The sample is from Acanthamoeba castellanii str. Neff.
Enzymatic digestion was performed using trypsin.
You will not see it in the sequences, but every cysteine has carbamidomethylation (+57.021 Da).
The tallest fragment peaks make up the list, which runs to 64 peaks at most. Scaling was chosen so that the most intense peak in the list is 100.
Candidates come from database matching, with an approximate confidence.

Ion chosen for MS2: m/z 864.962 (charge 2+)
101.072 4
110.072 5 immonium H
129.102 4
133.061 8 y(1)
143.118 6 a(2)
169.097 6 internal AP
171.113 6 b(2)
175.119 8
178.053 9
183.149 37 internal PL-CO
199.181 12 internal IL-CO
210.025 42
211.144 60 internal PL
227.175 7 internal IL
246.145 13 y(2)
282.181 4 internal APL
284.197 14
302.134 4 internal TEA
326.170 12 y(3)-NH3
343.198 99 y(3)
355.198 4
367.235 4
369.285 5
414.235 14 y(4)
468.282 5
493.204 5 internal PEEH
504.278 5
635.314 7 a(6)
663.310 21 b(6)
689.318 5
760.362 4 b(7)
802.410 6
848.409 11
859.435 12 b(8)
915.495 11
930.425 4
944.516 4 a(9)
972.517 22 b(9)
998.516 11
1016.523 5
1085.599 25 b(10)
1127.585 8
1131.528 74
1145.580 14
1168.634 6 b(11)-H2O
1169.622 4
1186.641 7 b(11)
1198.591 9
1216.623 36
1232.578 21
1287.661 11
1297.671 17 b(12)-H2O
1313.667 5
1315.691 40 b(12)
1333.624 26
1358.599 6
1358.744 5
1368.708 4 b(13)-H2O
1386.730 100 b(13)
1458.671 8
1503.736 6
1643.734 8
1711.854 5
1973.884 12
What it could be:
* VAPEEHPVILTEAPLN	0.50
* VAPEEHPVLLTEAPLN	0.50
I/L variants: identical fragment masses.
Measured neutral mass: 1727.909 Da